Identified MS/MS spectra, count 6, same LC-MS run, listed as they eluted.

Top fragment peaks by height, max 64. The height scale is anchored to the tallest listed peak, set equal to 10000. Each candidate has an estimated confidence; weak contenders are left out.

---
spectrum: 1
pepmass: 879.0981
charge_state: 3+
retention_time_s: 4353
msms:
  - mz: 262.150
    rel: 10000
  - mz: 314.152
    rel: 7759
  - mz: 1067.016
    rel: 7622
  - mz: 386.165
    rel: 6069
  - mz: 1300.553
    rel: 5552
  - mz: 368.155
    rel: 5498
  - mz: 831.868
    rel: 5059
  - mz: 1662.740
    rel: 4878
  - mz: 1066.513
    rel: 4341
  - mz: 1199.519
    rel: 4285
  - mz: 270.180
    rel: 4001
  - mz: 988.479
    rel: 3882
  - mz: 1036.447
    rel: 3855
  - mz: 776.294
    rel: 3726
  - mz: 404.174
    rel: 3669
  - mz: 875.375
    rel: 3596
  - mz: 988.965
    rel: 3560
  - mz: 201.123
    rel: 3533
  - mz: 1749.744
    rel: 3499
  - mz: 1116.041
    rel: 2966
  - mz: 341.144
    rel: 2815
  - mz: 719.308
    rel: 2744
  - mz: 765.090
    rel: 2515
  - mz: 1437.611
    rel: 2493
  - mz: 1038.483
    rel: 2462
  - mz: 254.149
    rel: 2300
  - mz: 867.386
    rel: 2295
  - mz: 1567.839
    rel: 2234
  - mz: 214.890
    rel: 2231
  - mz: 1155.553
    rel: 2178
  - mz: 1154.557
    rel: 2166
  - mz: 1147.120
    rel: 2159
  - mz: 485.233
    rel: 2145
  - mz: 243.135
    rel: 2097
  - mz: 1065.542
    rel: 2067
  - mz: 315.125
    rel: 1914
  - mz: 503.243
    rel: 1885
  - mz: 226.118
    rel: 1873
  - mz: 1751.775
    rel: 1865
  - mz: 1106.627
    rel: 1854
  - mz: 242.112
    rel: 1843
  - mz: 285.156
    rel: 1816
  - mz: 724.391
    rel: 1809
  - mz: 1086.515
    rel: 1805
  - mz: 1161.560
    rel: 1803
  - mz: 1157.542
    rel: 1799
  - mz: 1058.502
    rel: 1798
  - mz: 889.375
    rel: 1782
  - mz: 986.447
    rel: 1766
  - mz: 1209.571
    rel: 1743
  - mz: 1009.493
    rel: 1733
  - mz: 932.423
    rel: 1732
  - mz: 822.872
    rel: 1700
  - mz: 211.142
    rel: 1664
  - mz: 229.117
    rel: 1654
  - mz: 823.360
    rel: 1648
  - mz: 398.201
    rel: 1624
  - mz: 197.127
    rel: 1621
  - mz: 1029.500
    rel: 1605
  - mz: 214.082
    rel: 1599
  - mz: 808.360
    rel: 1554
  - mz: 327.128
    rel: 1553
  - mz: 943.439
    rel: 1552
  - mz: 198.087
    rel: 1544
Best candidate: SGSTAVGVLISPQHTYFINC[Nethylmaleimide]GDSR at M+1
Estimated probability: 0.99
Modified residues: N-ethylmaleimide on C20; Monoisotopic mass: 2633.2544 Da; Intensity explained: 56%; Source protein: Protein phosphatase 1A (Ppm1a, P20650); Residues: 125-148; Measured neutral mass: 2634.272 Da (M+1 peak)
Assigned peaks:
mz,ion
262.150,y2+ +SR
776.294,y6+
889.375,y7+ +I
1036.447,y8+ +F
1199.519,y9+ +Y
1300.553,y10+ +T
1437.611,y11+ +H
719.308,y11++
1662.740,y13+ +PQ
831.868,y13++
1749.744,y14+ +S
875.375,y14++
988.479,y16++ +LI
1066.513,y18++ +GV
1116.041,y19++ +V
404.174,b5+
503.243,b6+ +V
822.872,y13-H2O++
823.360,y13-NH3++
1029.500,y17-NH3++
214.082,b3-H2O+
315.125,b4-H2O+
386.165,b5-H2O+
485.233,b6-H2O+
201.123,internal IS
226.118,internal PQ
270.180,internal GVL
1067.016,y18++ iso1

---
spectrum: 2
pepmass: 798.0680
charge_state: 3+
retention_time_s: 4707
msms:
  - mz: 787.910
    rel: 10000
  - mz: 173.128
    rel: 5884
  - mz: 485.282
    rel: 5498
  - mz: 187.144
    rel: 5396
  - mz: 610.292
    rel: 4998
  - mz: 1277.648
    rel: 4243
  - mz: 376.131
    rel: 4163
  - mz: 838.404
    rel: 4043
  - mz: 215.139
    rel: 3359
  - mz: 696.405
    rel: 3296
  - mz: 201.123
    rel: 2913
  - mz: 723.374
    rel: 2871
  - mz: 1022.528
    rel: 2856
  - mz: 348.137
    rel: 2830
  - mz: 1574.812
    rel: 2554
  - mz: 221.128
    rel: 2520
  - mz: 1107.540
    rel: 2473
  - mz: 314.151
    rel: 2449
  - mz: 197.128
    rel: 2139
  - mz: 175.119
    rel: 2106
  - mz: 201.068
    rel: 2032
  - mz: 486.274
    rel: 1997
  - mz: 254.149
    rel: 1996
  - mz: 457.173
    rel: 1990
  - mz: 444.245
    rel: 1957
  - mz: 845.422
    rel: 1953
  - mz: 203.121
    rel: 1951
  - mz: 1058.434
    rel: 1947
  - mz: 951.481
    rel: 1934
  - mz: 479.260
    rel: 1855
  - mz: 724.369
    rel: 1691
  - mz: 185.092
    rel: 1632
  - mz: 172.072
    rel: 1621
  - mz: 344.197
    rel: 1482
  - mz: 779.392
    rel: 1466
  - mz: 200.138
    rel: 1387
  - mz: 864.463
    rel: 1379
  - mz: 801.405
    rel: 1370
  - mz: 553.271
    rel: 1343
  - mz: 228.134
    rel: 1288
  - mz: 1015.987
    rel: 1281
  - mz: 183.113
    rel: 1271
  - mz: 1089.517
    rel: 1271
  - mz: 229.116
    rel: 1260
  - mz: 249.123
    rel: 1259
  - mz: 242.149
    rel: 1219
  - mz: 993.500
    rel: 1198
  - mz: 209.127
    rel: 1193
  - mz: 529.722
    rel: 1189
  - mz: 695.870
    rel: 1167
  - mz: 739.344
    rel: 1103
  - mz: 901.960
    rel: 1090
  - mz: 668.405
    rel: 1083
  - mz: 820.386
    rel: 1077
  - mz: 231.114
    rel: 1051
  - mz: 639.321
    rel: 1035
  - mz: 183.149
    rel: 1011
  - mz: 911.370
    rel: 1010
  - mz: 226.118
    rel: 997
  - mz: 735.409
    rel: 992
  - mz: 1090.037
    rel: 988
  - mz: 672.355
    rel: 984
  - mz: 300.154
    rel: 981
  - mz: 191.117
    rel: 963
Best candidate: ITFC[Nethylmaleimide]IDPSLGLNEEQKGFQK
Estimated probability: 0.99
Modified residues: N-ethylmaleimide on C4; Monoisotopic mass: 2391.1780 Da; Intensity explained: 35%; Measured neutral mass: 2391.182 Da
Assigned peaks:
mz,ion
479.260,y4+
735.409,y6+ +QK
864.463,y7+ +E
993.500,y8+ +E
1107.540,y9+ +N
1277.648,y11+ +GL
639.321,y11++
695.870,y12++ +L
1574.812,y14+ +PS
787.910,y14++
845.422,y15++ +D
901.960,y16++ +I
1015.987,y17++ +C[Nethylmaleimide]
1089.517,y18++ +F
215.139,b2+ +IT
779.392,y14-NH3++
197.128,b2-H2O+
344.197,b3-H2O+
187.144,a2+
457.173,internal C[Nethylmaleimide]ID

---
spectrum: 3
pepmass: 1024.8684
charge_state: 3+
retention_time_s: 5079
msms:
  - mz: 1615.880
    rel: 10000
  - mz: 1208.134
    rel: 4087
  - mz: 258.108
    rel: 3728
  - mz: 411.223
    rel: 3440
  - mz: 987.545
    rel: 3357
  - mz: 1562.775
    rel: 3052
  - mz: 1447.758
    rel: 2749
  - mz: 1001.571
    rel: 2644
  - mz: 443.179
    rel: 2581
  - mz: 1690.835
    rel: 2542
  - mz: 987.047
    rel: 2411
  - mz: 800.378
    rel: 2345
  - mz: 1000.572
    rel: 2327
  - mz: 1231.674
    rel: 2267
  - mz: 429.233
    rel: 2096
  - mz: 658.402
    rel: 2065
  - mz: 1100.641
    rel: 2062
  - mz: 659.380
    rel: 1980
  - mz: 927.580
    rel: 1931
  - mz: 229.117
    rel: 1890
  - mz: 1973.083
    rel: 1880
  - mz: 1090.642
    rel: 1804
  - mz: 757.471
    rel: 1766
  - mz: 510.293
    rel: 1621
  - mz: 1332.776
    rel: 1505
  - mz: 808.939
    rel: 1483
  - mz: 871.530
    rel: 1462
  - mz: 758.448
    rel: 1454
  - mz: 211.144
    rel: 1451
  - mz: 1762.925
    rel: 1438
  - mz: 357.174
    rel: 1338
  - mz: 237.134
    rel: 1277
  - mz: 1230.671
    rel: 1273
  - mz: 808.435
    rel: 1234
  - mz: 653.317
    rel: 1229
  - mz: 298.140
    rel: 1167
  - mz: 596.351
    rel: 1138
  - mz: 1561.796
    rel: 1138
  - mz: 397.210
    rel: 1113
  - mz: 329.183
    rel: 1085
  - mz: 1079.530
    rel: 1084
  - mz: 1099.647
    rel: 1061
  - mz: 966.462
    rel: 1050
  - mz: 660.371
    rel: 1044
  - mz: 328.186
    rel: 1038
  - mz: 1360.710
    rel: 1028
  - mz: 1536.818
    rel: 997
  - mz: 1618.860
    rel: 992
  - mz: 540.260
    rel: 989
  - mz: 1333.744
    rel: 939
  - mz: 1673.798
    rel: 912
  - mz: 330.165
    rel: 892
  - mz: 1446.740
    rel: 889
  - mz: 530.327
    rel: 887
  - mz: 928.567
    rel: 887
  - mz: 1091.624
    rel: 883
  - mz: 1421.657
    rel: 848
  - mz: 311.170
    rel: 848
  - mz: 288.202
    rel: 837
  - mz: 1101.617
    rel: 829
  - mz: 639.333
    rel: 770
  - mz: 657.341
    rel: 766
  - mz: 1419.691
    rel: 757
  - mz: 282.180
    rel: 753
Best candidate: LDVTVEPSEEPLFPADELYGIVGANLKR at M+1
Estimated probability: 0.90
Modified residues: none; Monoisotopic mass: 3070.5863 Da; Intensity explained: 47%; Measured neutral mass: 3071.583 Da (M+1 peak)
Assigned peaks:
mz,ion
658.402,y6+
757.471,y7+ +V
927.580,y9+ +GI
1090.642,y10+ +Y
1332.776,y12+ +EL
1615.880,y15+ +PAD
808.435,y15++
1762.925,y16+ +F
1973.083,y18+ +PL
987.047,y18++
1208.134,y22++
229.117,b2+ +LD
328.186,b3+ +V
429.233,b4+ +T
657.341,b6+ +VE
411.223,b4-H2O+
510.293,b5-H2O+
639.333,b6-H2O+
330.165,internal TVE
443.179,internal EPSE
653.317,internal PSEEPL
808.939,y15++ iso1
987.545,y18++ iso1

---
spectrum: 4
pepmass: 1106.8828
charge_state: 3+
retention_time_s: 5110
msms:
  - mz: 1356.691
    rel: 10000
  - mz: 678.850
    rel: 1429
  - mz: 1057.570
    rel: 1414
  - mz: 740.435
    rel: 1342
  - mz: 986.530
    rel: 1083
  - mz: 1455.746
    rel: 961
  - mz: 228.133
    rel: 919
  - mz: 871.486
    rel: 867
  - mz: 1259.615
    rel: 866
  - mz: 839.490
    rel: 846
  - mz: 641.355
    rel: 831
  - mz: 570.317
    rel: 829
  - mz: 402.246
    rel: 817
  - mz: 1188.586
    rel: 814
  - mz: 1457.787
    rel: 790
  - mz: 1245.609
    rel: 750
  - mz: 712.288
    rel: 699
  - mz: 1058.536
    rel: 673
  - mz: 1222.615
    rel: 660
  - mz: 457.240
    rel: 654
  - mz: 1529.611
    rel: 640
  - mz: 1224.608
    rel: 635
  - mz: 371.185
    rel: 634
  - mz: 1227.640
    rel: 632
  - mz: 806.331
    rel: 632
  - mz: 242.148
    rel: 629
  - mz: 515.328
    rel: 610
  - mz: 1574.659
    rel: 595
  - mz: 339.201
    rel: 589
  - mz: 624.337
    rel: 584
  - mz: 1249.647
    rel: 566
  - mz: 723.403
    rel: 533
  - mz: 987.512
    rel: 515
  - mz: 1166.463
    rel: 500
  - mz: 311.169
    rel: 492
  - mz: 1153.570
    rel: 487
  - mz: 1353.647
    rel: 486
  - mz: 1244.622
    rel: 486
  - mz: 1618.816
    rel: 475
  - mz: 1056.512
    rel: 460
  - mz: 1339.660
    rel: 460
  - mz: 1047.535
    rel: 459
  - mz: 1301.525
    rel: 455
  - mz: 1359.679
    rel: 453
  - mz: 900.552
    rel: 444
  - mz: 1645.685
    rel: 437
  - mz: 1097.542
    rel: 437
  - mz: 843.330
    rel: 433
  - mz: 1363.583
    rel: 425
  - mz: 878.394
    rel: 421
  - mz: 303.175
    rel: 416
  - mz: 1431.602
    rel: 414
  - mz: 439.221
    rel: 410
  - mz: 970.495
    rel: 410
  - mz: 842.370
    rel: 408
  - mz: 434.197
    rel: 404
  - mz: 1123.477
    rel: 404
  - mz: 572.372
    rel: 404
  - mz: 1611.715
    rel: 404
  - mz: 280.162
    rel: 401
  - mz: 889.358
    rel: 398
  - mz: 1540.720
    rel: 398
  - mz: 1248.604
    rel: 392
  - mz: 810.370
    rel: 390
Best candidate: NITQIAVVMGSC[Nethylmaleimide]TAGGAYVPAMADENIIVQR at M+1
Estimated probability: 0.99
Modified residues: N-ethylmaleimide on C12; Monoisotopic mass: 3316.6254 Da; Intensity explained: 60%; Measured neutral mass: 3317.627 Da (M+1 peak)
Assigned peaks:
mz,ion
303.175,y2+ +QR
402.246,y3+ +V
515.328,y4+ +I
871.486,y7+ +ENI
986.530,y8+ +D
1057.570,y9+ +A
1188.586,y10+ +M
1259.615,y11+ +A
1356.691,y12+ +P
678.850,y12++
1455.746,y13+ +V
1618.816,y14+ +Y
228.133,b2+ +NI
457.240,b4+ +TQ
570.317,b5+ +I
641.355,b6+ +A
740.435,b7+ +V
839.490,b8+ +V
1339.660,y12-NH3+
311.169,b3-H2O+
439.221,b4-H2O+
624.337,b6-NH3+
723.403,b7-NH3+
1097.542,b11-NH3+
1611.715,b16-NH3+
242.148,internal QI

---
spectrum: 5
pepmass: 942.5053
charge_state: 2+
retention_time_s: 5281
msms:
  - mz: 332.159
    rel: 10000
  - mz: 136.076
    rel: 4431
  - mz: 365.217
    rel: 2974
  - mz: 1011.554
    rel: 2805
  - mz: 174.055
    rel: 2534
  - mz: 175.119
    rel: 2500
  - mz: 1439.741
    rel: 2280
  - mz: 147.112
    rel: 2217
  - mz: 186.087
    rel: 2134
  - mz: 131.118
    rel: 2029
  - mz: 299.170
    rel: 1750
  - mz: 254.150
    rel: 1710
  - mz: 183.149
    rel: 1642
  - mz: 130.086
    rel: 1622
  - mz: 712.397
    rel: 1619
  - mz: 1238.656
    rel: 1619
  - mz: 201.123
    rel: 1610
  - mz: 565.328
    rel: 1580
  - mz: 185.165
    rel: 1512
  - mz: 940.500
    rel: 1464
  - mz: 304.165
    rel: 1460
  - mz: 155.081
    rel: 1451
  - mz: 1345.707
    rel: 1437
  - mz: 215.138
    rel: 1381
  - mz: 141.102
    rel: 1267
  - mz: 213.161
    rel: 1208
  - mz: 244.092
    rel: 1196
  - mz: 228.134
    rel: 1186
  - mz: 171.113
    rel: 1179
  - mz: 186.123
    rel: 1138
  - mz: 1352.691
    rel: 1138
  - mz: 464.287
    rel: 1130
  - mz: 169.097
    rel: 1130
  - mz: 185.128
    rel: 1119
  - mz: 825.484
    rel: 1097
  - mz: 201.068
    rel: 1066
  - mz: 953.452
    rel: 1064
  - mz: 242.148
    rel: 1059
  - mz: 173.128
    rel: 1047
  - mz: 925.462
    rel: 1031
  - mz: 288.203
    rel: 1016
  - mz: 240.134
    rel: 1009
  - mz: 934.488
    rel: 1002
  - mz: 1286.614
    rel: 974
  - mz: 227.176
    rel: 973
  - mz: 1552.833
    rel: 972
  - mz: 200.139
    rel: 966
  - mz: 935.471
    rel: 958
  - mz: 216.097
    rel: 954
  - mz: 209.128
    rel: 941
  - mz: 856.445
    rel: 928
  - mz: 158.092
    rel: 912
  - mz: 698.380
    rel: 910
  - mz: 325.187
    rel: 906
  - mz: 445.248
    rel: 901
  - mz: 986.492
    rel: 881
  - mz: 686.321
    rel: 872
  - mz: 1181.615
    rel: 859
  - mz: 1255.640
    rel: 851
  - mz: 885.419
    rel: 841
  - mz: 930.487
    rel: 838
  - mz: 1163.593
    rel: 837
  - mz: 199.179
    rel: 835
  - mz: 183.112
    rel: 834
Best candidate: IW[Dioxidation]ISNGGLADIFTVFAK
Estimated probability: 0.90
Modified residues: dioxidation on W2; Monoisotopic mass: 1882.9829 Da; Intensity explained: 43%; Source protein: Very long-chain specific acyl-CoA dehydrogenase, mitochondrial (Acadvl, P45953); Residues: 248-264; Measured neutral mass: 1882.996 Da
Assigned peaks:
mz,ion
147.112,y1+ +K
365.217,y3+ +FA
464.287,y4+ +V
565.328,y5+ +T
712.397,y6+ +F
825.484,y7+ +I
940.500,y8+ +D
1011.554,y9+ +A
1238.656,y12+ +GGL
1439.741,y14+ +SN
1552.833,y15+ +I
332.159,b2+ +IW[Dioxidation]
445.248,b3+ +I
130.086,y1-NH3+
200.139,y2-H2O+
201.123,y2-NH3+
686.321,b6-NH3+
304.165,a2+
228.134,internal GGL
242.148,internal GLA
299.170,internal GGLA

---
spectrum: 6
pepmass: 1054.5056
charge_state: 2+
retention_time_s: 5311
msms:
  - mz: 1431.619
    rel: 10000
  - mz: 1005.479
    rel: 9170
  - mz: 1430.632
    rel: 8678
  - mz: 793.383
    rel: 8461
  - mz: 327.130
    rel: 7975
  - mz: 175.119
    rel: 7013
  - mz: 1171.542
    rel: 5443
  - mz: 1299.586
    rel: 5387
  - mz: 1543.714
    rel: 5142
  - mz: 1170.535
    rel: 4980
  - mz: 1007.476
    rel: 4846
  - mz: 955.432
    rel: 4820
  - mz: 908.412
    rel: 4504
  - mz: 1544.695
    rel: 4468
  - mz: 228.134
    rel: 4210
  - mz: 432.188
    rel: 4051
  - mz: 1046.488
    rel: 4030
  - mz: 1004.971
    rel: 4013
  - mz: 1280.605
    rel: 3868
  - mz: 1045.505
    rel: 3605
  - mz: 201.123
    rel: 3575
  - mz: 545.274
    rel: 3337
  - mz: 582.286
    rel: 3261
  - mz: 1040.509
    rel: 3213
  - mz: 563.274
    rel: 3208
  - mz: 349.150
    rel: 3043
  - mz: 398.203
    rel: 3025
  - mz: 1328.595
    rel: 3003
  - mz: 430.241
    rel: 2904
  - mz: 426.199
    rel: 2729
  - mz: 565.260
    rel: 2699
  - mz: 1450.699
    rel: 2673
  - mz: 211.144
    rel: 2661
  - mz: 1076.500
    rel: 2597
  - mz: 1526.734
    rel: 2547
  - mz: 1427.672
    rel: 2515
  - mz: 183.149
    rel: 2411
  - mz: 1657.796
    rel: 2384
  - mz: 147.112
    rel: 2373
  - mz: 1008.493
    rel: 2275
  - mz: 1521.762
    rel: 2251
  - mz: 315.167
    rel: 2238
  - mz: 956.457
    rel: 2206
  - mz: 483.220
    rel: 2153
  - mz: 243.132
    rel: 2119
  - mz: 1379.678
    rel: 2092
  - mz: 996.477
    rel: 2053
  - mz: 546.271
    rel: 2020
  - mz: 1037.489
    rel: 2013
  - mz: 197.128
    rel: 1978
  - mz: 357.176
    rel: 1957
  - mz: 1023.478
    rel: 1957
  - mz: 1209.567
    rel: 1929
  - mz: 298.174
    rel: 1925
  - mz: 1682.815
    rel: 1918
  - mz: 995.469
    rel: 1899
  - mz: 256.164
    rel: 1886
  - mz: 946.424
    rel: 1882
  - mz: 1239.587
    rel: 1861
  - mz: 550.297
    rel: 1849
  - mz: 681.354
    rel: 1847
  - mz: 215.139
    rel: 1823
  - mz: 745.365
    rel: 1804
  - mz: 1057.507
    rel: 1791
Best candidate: NSFTLIMEYVDGGELFDR at M+2
Estimated probability: 0.99
Modified residues: none; Monoisotopic mass: 2104.9776 Da; Intensity explained: 35%; Measured neutral mass: 2106.997 Da (M+2 peak)
Assigned peaks:
mz,ion
175.119,y1+ +R
550.297,y4+ +LFD
793.383,y7+ +GGE
908.412,y8+ +D
1007.476,y9+ +V
1170.535,y10+ +Y
1299.586,y11+ +E
1430.632,y12+ +M
1543.714,y13+ +I
996.477,y17++
349.150,b3+ +NSF
563.274,b5+ +TL
1427.672,b13+
432.188,b4-H2O+
545.274,b5-H2O+
357.176,internal GGEL
1171.542,y10+ iso1

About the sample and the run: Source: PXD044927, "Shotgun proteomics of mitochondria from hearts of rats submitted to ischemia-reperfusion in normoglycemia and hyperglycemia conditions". Organism: Rattus norvegicus. Recorded for this sample: material: cardiac mitochondria; treatment: ex vivo ischemia-reperfusion; medium: hyperglycemic Krebs-Henseleit buffer. Enzyme: trypsin. Measurements were performed with Q Exactive HF as the instrument.